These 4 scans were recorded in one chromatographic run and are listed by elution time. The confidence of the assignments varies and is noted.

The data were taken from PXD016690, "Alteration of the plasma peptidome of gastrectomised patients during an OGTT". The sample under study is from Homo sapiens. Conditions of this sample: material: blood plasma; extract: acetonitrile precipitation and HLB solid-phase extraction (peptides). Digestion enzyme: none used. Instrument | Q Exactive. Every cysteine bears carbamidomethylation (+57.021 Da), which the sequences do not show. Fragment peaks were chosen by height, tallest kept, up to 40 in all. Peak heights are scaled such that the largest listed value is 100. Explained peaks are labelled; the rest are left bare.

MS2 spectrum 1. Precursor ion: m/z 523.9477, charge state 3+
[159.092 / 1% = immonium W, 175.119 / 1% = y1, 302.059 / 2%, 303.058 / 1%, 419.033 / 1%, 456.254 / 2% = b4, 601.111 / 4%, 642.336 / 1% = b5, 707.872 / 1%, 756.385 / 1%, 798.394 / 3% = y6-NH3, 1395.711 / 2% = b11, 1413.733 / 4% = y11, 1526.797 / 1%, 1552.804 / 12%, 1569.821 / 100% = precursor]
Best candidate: RGLEWLGRTYYR - high

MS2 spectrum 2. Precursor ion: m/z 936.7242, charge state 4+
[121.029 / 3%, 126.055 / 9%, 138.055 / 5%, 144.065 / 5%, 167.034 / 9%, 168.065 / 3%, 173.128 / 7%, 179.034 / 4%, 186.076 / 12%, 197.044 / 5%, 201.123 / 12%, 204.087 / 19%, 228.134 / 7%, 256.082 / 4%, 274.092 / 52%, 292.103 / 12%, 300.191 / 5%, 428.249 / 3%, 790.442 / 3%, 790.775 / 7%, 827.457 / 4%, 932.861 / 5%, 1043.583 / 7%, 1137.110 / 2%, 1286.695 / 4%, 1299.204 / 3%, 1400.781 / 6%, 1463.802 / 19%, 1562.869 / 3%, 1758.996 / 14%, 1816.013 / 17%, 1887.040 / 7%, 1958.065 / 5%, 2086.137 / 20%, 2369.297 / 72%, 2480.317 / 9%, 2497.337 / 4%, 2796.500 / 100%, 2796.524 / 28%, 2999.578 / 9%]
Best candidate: unidentified

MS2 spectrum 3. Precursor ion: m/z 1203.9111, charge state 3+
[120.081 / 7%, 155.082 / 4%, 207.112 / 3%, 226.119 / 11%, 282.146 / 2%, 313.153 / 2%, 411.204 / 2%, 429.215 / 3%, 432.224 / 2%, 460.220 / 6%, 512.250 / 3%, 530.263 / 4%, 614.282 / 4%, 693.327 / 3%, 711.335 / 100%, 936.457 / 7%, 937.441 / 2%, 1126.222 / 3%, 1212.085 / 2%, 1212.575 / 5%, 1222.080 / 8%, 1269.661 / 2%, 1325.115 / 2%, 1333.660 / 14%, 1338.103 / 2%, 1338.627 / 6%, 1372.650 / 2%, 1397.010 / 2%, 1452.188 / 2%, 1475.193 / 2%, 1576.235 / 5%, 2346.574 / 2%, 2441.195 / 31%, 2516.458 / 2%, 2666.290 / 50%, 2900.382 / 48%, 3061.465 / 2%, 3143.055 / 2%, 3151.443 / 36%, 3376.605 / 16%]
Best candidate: unassigned

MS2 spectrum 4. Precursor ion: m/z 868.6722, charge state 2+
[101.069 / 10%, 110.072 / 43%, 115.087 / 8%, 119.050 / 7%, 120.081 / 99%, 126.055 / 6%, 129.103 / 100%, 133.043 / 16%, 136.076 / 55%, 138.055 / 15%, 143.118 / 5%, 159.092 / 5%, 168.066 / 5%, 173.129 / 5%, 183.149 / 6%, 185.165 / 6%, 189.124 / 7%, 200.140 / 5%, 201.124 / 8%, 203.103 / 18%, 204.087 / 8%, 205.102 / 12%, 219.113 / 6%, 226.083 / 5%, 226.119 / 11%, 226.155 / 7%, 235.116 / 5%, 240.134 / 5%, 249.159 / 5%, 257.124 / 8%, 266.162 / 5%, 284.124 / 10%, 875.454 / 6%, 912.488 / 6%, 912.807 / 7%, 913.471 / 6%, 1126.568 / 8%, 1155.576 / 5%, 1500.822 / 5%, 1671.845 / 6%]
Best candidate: unknown